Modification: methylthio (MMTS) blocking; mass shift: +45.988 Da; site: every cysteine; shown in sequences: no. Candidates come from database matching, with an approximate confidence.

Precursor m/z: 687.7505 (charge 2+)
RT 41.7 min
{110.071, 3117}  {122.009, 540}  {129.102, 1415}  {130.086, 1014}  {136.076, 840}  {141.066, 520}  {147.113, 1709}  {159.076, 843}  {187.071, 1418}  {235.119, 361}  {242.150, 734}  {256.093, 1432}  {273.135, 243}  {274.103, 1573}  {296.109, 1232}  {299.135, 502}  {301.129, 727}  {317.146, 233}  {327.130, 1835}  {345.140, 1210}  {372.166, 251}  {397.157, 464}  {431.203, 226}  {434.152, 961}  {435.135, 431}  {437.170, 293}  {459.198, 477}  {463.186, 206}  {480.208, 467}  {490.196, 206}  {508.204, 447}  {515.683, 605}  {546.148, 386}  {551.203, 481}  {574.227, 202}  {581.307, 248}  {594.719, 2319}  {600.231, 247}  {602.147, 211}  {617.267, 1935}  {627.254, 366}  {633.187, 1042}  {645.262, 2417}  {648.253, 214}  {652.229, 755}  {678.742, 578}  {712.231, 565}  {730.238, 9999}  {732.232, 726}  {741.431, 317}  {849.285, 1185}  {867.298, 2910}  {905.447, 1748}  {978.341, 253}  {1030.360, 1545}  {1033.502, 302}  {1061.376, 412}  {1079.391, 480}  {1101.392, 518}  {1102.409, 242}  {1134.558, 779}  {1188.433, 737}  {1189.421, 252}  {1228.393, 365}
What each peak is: imm H 110.071, y1-H2O 129.102, y1-NH3 130.086, imm Y 136.076, y1 147.113, a2 159.076, b2 187.071, internal HP 235.119, b3-H2O 256.093, internal YH-CO 273.135, b3 274.103, y2 296.109, internal YH 301.129, a4 317.146, b4-H2O 327.130, b4 345.140, internal AYH 372.166, y3 397.157, y7++ 434.152, internal PSCT 435.135, internal DSAY 437.170, internal SAYH 459.198, a5 480.208, b5-H2O 490.196, b5 508.204, y8++ 515.683, y9++ 551.203, y10++ 594.719, a6 617.267, b6-H2O 627.254, y5 633.187, b6 645.262, y11++ 652.229, prec-H2O++ 678.742, y6-H2O 712.231, y6 730.238, y7-H2O 849.285, y7 867.298, b9 978.341, y8 1030.360, b10-H2O 1061.376, b10 1079.391, y9 1101.392, y10 1188.433, b11 1228.393
Likeliest peptide: ADSAYHPSCTCK - confident, 99%
PTMs: only the fixed ones
Formula: C54H83N15O19S4
Precursor mass error: -0.6 ppm
Intensity explained: 86%
Cleavages seen: 10 of 11
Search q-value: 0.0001
Stretches of unproven order: S8-C9

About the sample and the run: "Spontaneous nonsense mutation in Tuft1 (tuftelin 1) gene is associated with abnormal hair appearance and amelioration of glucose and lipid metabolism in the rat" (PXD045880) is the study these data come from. The biological source of the sample is Rattus norvegicus. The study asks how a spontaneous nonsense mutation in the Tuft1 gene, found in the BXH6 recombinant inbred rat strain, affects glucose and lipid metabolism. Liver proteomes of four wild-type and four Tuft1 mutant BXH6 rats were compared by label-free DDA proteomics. Sample conditions: strain: BXH6 recombinant inbred; material: liver; genotype: Tuft1 nonsense mutant. The digestion used trypsin. Mass spectrometer Orbitrap Exploris 480, fragmentation HCD.